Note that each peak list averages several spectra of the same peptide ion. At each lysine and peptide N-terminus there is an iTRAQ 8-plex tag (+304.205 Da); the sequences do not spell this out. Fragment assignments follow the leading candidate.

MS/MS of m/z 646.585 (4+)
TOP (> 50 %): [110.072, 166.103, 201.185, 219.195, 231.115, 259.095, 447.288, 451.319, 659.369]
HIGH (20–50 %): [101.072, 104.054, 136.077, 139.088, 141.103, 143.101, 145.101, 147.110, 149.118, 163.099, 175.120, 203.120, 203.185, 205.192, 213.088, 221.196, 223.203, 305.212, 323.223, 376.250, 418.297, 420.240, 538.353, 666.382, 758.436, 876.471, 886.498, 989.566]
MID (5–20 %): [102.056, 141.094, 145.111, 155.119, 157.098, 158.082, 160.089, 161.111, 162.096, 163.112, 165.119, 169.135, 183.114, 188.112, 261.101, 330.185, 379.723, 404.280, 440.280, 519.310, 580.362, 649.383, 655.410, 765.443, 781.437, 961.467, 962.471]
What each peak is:
- y1, 451.319
- y2, 538.353
- y4, 781.437
- b1, 376.250
- b2, 447.288
- b4, 659.369
- b5, 758.436
- b6, 886.498
- y3-NH3, 649.383
- internal PDVQLL, 666.382
- immonium Q, 101.072
- immonium M, 104.054
- whole tag, 305.212
Peptide matches: {"AAPDVQLLMN[Deamidated]DSQNDQSK": "toss-up", "AAPDVQLLMNDSQN[Deamidated]DQSK": "toss-up"}
The fragments leave the site open.
Source protein: D-galactose/methyl-galactoside binding periplasmic protein MglB (mglB, P0AEE5)
Protein's organism: Escherichia coli

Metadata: Sample origin: Escherichia coli. The data were collected using HCD fragmentation.